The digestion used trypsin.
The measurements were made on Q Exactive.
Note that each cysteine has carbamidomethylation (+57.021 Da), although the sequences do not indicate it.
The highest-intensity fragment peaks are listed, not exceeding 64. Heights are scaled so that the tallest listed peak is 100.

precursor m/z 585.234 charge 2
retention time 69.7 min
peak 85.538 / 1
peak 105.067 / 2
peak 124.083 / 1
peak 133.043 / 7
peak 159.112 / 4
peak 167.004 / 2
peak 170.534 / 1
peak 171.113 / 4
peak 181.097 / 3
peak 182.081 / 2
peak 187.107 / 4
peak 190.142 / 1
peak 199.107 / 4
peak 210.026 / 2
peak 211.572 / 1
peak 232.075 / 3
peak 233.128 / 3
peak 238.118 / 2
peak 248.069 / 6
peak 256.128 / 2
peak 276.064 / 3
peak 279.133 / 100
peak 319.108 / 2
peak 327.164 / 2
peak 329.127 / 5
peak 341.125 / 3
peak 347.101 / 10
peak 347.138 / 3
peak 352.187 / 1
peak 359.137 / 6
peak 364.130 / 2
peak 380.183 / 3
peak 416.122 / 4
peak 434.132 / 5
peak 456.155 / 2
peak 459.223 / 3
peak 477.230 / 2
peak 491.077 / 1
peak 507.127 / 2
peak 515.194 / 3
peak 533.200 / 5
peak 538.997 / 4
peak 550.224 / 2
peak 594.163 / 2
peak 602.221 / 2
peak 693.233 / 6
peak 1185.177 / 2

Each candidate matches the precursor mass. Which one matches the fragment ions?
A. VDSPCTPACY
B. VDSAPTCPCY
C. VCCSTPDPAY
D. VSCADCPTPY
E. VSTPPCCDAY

Best fit: D
Tally of matched b and y ions: 1 for A, 1 for B, 1 for C, 8 for D and 2 for E.

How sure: 0.99
Assigned peaks: 182.08 -> y1, 279.13 -> y2, 380.18 -> y3, 477.23 -> y4, 187.11 -> b2, 347.14 -> b3, 533.20 -> b5, 693.23 -> b6, 459.22 -> y4-H2O, 329.13 -> b3-H2O, 515.19 -> b5-H2O, 159.11 -> a2, 171.11 -> PT-CO internal, 181.10 -> PT-H2O internal, 199.11 -> PT internal, 232.08 -> CA internal, 248.07 -> SC internal, 276.06 -> DC internal, 319.11 -> SCA internal, 341.13 -> CPT-H2O internal, 347.10 -> CAD internal, 359.14 -> CPT internal, 434.13 -> SCAD internal, 133.04 -> imm(C(cam))